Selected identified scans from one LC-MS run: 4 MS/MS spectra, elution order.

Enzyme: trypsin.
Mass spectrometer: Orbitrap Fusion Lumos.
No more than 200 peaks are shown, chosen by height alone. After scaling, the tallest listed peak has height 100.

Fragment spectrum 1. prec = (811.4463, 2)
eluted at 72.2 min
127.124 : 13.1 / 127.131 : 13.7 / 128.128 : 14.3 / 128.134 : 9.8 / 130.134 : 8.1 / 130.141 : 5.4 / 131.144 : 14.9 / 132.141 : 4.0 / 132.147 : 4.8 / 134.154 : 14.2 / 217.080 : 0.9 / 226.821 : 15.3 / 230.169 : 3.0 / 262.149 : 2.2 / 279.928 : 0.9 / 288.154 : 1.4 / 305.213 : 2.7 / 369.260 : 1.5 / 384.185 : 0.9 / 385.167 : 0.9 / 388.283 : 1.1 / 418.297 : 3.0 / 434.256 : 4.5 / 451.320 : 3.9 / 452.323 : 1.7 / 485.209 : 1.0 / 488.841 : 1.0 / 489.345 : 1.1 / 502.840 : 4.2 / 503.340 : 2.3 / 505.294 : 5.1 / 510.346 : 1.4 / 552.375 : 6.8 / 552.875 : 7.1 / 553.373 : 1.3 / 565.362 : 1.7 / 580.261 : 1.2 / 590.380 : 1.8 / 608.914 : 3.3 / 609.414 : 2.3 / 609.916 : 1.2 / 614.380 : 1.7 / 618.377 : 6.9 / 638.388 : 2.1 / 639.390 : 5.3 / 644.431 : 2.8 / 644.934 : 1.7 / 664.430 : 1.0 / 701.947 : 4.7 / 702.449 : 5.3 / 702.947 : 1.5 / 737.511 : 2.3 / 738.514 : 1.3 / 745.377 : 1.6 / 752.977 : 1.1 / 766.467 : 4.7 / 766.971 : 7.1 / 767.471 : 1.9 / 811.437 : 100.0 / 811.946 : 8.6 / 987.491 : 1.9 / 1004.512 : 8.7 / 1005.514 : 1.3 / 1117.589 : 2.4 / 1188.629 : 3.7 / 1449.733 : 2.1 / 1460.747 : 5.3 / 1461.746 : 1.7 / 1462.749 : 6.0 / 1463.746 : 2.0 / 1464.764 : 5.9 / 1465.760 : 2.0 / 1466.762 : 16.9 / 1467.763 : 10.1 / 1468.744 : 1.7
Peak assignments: 262.149 [y2 +SR] | 1004.512 [y8] | 1117.589 [y9 +I] | 1188.629 [y10 +A] | 434.256 [b1 +[TMTpro]-E] | 505.294 [b2 +A] | 618.377 [b3 +I] | 987.491 [y8-NH3] | 590.380 [a3] | 305.213 [cleaved tag] | 127.124 [tag reporter] | 127.131 [tag reporter] | 128.128 [tag reporter] | 128.134 [tag reporter] | 130.134 [tag reporter] | 130.141 [tag reporter] | 131.144 [tag reporter] | 132.141 [tag reporter] | 132.147 [tag reporter] | 134.154 [tag reporter] | 1005.514 [y8+i]
Proposed peptide: [TMTpro]-EAIPFLQQESR, high

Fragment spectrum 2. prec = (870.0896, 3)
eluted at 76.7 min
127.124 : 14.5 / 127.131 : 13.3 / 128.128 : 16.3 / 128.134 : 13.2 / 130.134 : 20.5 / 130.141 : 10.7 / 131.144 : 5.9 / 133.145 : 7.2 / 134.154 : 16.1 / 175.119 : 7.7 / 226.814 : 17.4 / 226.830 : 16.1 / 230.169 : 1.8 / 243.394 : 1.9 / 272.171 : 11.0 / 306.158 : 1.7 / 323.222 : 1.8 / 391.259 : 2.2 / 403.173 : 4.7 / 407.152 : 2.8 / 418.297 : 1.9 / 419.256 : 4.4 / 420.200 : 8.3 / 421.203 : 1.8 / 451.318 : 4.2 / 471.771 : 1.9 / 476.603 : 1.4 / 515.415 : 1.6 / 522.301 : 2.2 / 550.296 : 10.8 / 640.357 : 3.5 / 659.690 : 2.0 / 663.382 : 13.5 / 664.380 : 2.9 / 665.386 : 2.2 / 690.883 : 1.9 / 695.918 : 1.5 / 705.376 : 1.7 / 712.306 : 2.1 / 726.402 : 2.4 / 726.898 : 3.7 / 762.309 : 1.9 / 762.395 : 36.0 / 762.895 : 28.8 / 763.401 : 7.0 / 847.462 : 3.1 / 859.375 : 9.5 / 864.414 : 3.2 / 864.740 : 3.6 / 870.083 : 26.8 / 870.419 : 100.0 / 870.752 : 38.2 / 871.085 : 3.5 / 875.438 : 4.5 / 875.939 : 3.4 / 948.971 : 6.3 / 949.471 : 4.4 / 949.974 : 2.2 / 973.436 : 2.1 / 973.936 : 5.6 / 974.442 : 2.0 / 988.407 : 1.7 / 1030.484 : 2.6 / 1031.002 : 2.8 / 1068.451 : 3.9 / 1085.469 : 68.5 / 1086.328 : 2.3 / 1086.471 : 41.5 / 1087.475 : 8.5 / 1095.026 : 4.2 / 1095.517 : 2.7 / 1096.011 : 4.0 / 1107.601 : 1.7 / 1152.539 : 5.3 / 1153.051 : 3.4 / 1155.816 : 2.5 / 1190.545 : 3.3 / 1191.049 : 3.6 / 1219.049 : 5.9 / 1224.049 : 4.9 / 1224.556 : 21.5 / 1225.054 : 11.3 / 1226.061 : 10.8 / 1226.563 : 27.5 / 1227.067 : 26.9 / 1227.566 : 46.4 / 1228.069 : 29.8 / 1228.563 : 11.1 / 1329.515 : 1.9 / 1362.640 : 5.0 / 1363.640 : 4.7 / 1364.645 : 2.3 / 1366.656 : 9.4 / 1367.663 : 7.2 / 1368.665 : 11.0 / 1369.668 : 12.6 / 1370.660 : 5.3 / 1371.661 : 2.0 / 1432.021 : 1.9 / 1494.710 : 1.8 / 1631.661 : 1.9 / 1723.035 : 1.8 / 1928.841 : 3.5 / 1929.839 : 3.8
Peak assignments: 175.119 [y1 +R] | 306.158 [y2 +M] | 420.200 [y3 +N] | 712.306 [y5 +YE] | 859.375 [y6 +F] | 988.407 [y7 +E] | 1085.469 [y8 +P] | 973.436 [y15²⁺] | 419.256 [b1 +[TMTpro]-N] | 550.296 [b2 +M] | 663.382 [b3 +L] | 847.462 [b5 +PS] | 640.357 [b8²⁺ +LYR] | 762.395 [b10²⁺ +ED] | 875.438 [b12²⁺ +PE] | 948.971 [b13²⁺ +F] | 1095.026 [b15²⁺ +YE] | 403.173 [y3-NH3] | 1068.451 [y8-NH3] | 1631.661 [y12-NH3] | 1928.841 [y15-NH3] | 391.259 [a1] | 522.301 [a2] | 864.414 [p-NH3³⁺] | 870.083 [p³⁺] | 407.152 [int(YEN)] | 127.124 [tag reporter] | 127.131 [tag reporter] | 128.128 [tag reporter] | 128.134 [tag reporter] | 130.134 [tag reporter] | 130.141 [tag reporter] | 131.144 [tag reporter] | 133.145 [tag reporter] | 134.154 [tag reporter] | 421.203 [y3+i] | 664.380 [b3+i] | 665.386 [b3+2i] | 762.895 [b10²⁺+i] | 763.401 [b10²⁺+2i] | 875.939 [b12²⁺+i] | 949.471 [b13²⁺+i] | 949.974 [b13²⁺+2i] | 1086.471 [y8+i] | 1087.475 [y8+2i] | 1929.839 [y15-NH3+i]
Proposed peptide: [TMTpro]-NMLPSLYREDPEFYENMR, very high

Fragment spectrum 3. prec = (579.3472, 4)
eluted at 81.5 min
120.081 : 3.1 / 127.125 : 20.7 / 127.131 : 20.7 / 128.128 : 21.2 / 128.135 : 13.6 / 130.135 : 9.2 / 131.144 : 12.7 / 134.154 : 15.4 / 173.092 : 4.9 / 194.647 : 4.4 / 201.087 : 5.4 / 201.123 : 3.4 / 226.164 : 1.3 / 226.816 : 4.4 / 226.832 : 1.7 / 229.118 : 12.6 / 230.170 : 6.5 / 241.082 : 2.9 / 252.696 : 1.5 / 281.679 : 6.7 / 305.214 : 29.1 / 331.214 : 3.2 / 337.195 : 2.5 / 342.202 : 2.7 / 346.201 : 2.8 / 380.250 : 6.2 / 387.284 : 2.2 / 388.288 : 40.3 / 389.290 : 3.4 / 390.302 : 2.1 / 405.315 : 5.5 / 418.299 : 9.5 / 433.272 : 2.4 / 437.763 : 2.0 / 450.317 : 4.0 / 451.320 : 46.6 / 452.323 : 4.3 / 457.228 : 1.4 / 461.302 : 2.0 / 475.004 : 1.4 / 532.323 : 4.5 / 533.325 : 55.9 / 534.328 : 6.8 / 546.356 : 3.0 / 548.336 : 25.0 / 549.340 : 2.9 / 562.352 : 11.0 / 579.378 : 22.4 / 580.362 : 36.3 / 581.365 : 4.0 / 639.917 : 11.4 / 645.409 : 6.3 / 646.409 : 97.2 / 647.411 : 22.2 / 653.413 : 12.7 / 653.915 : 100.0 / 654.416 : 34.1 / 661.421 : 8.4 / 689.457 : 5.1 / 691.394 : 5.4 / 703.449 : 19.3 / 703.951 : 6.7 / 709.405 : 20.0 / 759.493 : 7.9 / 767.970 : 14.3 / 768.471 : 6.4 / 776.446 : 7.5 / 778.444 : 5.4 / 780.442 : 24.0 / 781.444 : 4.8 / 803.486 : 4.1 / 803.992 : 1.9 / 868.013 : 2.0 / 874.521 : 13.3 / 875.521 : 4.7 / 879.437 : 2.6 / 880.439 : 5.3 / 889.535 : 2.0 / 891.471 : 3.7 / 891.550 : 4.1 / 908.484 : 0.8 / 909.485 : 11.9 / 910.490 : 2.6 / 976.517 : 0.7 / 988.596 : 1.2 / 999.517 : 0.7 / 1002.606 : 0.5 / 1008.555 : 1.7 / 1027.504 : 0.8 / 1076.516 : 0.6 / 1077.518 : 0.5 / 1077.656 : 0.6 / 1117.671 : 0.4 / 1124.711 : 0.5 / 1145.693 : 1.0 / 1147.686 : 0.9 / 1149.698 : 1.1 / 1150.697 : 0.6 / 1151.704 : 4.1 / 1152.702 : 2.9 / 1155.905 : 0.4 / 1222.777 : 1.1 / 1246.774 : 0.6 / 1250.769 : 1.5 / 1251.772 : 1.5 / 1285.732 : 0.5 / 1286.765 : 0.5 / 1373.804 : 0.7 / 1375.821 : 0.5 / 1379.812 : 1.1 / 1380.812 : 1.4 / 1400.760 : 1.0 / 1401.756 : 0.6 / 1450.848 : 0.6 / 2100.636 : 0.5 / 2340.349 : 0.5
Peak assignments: 451.320 [y1 +K[TMTpro]] | 226.164 [y1²⁺] | 709.405 [y3 +EE] | 780.442 [y4 +A] | 909.485 [y5 +E] | 1008.555 [y6 +V] | 778.444 [y8²⁺ +DK[TMTpro]] | 418.299 [b1 +[TMTpro]-I] | 533.325 [b2 +D] | 646.409 [b3 +L] | 759.493 [b4 +L] | 874.521 [b5 +D] | 653.915 [b6²⁺ +K[TMTpro]] | 703.449 [b7²⁺ +V] | 767.970 [b8²⁺ +E] | 803.486 [b9²⁺ +A] | 868.013 [b10²⁺ +E] | 562.352 [y2-H2O] | 281.679 [y2-H2O²⁺] | 691.394 [y3-H2O] | 346.201 [y3-H2O²⁺] | 891.471 [y5-H2O] | 390.302 [a1] | 173.092 [int(EA-CO)] | 201.087 [int(EA)] | 201.123 [int(DL-CO)] | 229.118 [int(DL)] | 342.202 [int(DLL)] | 457.228 [int(DLLD)] | 548.336 [int(DK[TMTpro])] | 661.421 [int(LDK[TMTpro])] | 776.446 [int(DK[TMTpro]VE)] | 305.214 [cleaved tag] | 127.125 [tag reporter] | 127.131 [tag reporter] | 128.128 [tag reporter] | 128.135 [tag reporter] | 130.135 [tag reporter] | 131.144 [tag reporter] | 134.154 [tag reporter] | 452.323 [y1+i] | 534.328 [b2+i] | 549.340 [int(DK[TMTpro])+i] | 647.411 [b3+i] | 654.416 [b6²⁺+i] | 703.951 [b7²⁺+i] | 768.471 [b8²⁺+i] | 781.444 [y4+i] | 803.992 [b9²⁺+i] | 875.521 [b5+i] | 910.490 [y5+i]
Proposed peptide: [TMTpro]-IDLLDK[TMTpro]VEAEEK[TMTpro], very high

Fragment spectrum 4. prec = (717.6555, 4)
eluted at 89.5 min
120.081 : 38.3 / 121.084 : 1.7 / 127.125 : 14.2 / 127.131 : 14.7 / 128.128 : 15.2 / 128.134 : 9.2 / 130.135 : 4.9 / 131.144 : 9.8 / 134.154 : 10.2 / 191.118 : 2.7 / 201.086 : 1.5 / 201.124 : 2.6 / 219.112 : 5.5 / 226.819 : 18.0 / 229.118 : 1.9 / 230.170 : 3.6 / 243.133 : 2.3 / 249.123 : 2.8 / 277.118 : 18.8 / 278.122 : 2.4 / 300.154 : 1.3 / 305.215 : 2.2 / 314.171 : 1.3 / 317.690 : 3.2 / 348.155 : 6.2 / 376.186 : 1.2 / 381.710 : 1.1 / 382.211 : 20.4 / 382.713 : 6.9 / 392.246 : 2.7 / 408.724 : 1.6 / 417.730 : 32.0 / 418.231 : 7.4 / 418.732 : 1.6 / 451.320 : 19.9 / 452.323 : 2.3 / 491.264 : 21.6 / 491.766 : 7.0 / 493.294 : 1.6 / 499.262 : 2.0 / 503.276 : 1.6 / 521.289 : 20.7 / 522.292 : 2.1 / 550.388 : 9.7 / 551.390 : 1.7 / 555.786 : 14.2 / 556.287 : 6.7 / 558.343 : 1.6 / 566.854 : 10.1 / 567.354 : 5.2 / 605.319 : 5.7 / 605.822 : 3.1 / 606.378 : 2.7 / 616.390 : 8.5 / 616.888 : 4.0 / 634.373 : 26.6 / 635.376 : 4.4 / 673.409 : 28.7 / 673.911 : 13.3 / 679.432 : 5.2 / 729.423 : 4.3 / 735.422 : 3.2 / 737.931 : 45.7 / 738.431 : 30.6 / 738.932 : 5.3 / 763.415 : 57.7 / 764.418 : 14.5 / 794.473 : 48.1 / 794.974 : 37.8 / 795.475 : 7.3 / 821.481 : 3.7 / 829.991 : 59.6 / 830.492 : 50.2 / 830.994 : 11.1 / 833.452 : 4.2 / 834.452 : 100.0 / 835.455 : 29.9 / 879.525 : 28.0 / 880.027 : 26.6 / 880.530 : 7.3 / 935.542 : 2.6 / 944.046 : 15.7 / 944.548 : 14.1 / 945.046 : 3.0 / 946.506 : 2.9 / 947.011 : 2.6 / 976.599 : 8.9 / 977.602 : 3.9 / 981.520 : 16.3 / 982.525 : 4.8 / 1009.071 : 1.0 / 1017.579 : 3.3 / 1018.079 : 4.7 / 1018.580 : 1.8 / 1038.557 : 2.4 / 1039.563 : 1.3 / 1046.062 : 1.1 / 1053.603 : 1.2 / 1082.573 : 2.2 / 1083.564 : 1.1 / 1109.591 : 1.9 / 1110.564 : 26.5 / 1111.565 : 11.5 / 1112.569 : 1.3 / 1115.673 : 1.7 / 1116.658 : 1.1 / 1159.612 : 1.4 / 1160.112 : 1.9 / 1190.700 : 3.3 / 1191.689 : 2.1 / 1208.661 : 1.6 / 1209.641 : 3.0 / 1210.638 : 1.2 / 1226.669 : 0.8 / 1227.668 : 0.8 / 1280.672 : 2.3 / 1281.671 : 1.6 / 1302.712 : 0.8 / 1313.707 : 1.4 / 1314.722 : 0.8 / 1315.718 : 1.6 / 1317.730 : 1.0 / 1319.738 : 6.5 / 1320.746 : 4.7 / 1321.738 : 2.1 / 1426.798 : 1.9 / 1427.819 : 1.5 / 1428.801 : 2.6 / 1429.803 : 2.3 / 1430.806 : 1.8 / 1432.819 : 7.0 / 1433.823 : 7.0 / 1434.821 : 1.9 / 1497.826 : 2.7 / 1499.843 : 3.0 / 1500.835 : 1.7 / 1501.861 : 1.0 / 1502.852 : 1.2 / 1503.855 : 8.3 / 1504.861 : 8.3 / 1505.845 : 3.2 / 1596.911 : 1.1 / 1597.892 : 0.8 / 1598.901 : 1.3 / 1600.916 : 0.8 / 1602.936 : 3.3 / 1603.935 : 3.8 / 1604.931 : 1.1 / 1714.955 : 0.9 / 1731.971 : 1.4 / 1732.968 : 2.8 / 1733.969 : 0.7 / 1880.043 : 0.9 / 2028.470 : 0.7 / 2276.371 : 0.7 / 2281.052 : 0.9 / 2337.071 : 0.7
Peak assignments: 451.320 [y1 +K[TMTpro]] | 550.388 [y2 +V] | 679.432 [y3 +E] | 976.599 [y6 +PTV] | 566.854 [y7²⁺ +R] | 616.390 [y8²⁺ +V] | 673.409 [y9²⁺ +N] | 737.931 [y10²⁺ +E] | 794.473 [y11²⁺ +L] | 829.991 [y12²⁺ +A] | 879.525 [y13²⁺ +V] | 944.046 [y14²⁺ +E] | 1017.579 [y15²⁺ +F] | 392.246 [b1 +[TMTpro]-S] | 521.289 [b2 +E] | 634.373 [b3 +L] | 763.415 [b4 +E] | 834.452 [b5 +A] | 981.520 [b6 +F] | 1110.564 [b7 +E] | 1209.641 [b8 +V] | 1280.672 [b9 +A] | 946.506 [b14²⁺] | 1159.612 [b18²⁺] | 1115.673 [y7-NH3] | 558.343 [y7-NH3²⁺] | 729.423 [y10-NH3²⁺] | 821.481 [y12-NH3²⁺] | 935.542 [y14-NH3²⁺] | 1009.071 [y15-NH3²⁺] | 503.276 [b2-H2O] | 493.294 [a2] | 606.378 [a3] | 735.422 [a4] | 1082.573 [a7] | 191.118 [int(AF-CO)] | 201.086 [int(EA)] | 201.124 [int(TV)] | 219.112 [int(AF)] | 229.118 [int(EV)] | 243.133 [int(EL)] | 249.123 [int(FE-CO)] | 277.118 [int(FE)] | 300.154 [int(EVA)] | 314.171 [int(LEA)] | 348.155 [int(EAF)] | 376.186 [int(FEV)] | 499.262 [int(ENVR)] | 120.081 [immonium F] | 305.215 [cleaved tag] | 127.125 [tag reporter] | 127.131 [tag reporter] | 128.128 [tag reporter] | 128.134 [tag reporter] | 130.135 [tag reporter] | 131.144 [tag reporter] | 134.154 [tag reporter] | 121.084 [immonium F+i] | 278.122 [int(FE)+i] | 452.323 [y1+i] | 522.292 [b2+i] | 551.390 [y2+i] | 567.354 [y7²⁺+i] | 616.888 [y8²⁺+i] | 635.376 [b3+i] | 673.911 [y9²⁺+i] | 738.431 [y10²⁺+i] | 738.932 [y10²⁺+2i] | 764.418 [b4+i] | 794.974 [y11²⁺+i] | 795.475 [y11²⁺+2i] | 830.492 [y12²⁺+i] | 830.994 [y12²⁺+2i] | 835.455 [b5+i] | 880.027 [y13²⁺+i] | 880.530 [y13²⁺+2i] | 944.548 [y14²⁺+i] | 945.046 [y14²⁺+2i] | 947.011 [b14²⁺+i] | 977.602 [y6+i] | 982.525 [b6+i] | 1018.079 [y15²⁺+i] | 1018.580 [y15²⁺+2i] | 1111.565 [b7+i] | 1112.569 [b7+2i] | 1160.112 [b18²⁺+i] | 1210.638 [b8+i] | 1281.671 [b9+i]
Proposed peptide: [TMTpro]-SELEAFEVALENVRPTVEVK[TMTpro], very high